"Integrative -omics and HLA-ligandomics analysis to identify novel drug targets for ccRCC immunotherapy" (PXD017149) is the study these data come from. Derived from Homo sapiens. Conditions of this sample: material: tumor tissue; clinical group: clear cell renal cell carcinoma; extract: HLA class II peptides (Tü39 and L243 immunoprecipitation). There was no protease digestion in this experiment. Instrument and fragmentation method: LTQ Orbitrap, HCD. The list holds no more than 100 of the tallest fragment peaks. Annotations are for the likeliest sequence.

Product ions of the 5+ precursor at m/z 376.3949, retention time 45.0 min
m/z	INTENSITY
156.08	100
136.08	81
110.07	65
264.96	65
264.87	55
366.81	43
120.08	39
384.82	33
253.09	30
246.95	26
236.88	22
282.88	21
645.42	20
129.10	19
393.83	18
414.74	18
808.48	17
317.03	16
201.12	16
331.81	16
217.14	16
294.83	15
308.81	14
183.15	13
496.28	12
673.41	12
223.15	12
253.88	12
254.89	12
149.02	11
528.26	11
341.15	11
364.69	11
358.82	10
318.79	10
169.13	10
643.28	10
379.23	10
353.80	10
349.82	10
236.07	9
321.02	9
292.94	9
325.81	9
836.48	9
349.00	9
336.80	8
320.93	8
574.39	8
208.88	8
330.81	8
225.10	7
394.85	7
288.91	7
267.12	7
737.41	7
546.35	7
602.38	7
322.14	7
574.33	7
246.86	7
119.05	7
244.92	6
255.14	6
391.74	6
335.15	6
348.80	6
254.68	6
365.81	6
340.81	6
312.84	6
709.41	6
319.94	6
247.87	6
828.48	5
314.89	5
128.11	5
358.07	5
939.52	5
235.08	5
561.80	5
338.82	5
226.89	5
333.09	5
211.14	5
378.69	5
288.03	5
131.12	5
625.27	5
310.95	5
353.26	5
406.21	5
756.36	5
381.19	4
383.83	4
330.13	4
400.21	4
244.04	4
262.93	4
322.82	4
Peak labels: y1 +H (156.08); y2 +V (255.14); y6²⁺ (379.23); y7 +A (828.48); y7²⁺ (414.74); y8²⁺ +Y (496.28); y9²⁺ +M (561.80); b2 +DH (253.09); b3 +K (381.19); b4 +F (528.26); b5 +D (643.28); b5²⁺ (322.14); b6 +L (756.36); b6²⁺ (378.69); b2-H2O (235.08); b5-H2O (625.27); a2 (225.10); Imm-H (110.07); Imm-F (120.08); Imm-Y (136.08)
Peptide: DHKFDLMYAKRAFVH - 99%
Formula: C87H128N24O21S; Calculated mass: 1876.9407 Da; Intensity explained: 33%; Bonds covered: 10 of 14; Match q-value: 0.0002; Observed mass: 1876.938 Da